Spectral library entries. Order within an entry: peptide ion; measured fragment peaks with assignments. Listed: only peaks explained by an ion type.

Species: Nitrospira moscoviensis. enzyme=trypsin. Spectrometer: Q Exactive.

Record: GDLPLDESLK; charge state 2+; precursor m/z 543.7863
84.045 (5) (Imm-E-H2O) | 84.081 (14) (Imm-K-NH3) | 86.097 (100) (Imm-L/I) | 102.056 (4) (Imm-E) | 129.102 (14) (y1-H2O) | 130.086 (10) (y1-NH3) | 147.112 (18) (y1) | 173.055 (11) (b2) |
183.149 (9) (int LP-CO) | 211.143 (7) (int LP) | 326.171 (4) (int DLP) | 347.228 (4) (y3) | 401.220 (20) (y7++) | 591.291 (7) (y5) | 704.376 (10) (y6) | 801.428 (23) (y7)
Est. probability: 99%

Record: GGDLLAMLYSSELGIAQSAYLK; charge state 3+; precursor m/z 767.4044
230.078 (50) (b3) | 242.150 (14) (int GIA) | 260.197 (43) (y2) | 298.213 (14) (int LLA) | 300.156 (14) (int ELG) | 315.167 (44) (a4) | 322.140 (23) (int SAY) | 343.162 (41) (b4) |
355.200 (19) (y6++) | 423.261 (37) (y3) | 428.252 (28) (a5) | 456.249 (15) (b5) | 494.297 (21) (y4) | 581.333 (46) (y5) | 658.324 (23) (b7) | 692.362 (19) (y6-NH3) |
709.394 (33) (y6) | 761.406 (52) (precursor-H2O+++) | 771.412 (20) (b8) | 780.427 (100) (y7) | 893.505 (19) (y8) | 950.532 (83) (y9) | 1063.621 (22) (y10) | 1366.733 (16) (y13)
Est. probability: 99%

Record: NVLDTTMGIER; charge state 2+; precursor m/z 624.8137
87.056 (2) (a1) | 88.039 (6) (Imm-D) | 102.055 (3) (Imm-E) | 104.053 (5) (Imm-M) | 175.118 (23) (y1) | 185.091 (3) (int TT-H2O) | 186.123 (100) (a2) | 201.123 (3) (int LD-CO) |
203.102 (3) (int TT) | 214.117 (34) (b2) | 229.117 (3) (int LD) | 287.134 (4) (y2-NH3) | 327.201 (4) (b3) | 474.267 (7) (y4) | 605.301 (6) (y5) | 706.348 (9) (y6) |
807.399 (16) (y7) | 922.425 (21) (y8) | 1035.509 (36) (y9)
Est. probability: 99%

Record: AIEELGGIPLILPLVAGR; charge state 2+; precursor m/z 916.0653
157.134 (13) (a2) | 175.119 (13) (y1) | 183.150 (5) (int IP-CO) | 185.129 (16) (b2) | 211.144 (8) (int IP) | 215.140 (5) (int IE-CO) | 228.135 (6) (int LGG) | 232.141 (4) (y2) |
241.083 (3) (int EE-H2O) | 243.136 (4) (int IE) | 259.092 (10) (int EE) | 286.154 (4) (y3-NH3) | 303.178 (6) (y3) | 310.214 (3) (int PLV) | 314.173 (9) (b3) | 324.229 (7) (int IPL) |
354.168 (4) (int IEE-H2O) | 372.177 (8) (int IEE) | 443.217 (10) (b4) | 612.386 (15) (y6) | 642.352 (5) (a7) | 652.334 (5) (b7-H2O) | 670.342 (9) (b7) | 725.472 (6) (y7) |
1048.690 (100) (y10) | 1218.807 (6) (y12) | 1275.822 (18) (y13) | 1388.905 (4) (y14)
Est. probability: 90%

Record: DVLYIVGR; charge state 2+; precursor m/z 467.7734
72.082 (37) (Imm-V) | 86.097 (100) (Imm-L/I) | 88.040 (4) (a1) | 112.087 (4) (Imm-R-NH3) | 129.112 (3) (Imm-R) | 136.076 (16) (Imm-Y) | 158.093 (4) (y1-NH3) | 175.120 (20) (y1) |
185.165 (3) (int VL-CO) | 187.108 (59) (a2) | 213.161 (3) (int VL) | 215.102 (28) (b2) | 232.141 (3) (y2) | 249.160 (12) (int LY-CO) | 277.155 (10) (int LY) | 314.182 (3) (y3-NH3) |
328.187 (5) (b3) | 331.210 (9) (y3) | 390.239 (3) (int LYI) | 444.294 (17) (y4) | 607.358 (24) (y5) | 720.441 (14) (y6)
Est. probability: 99%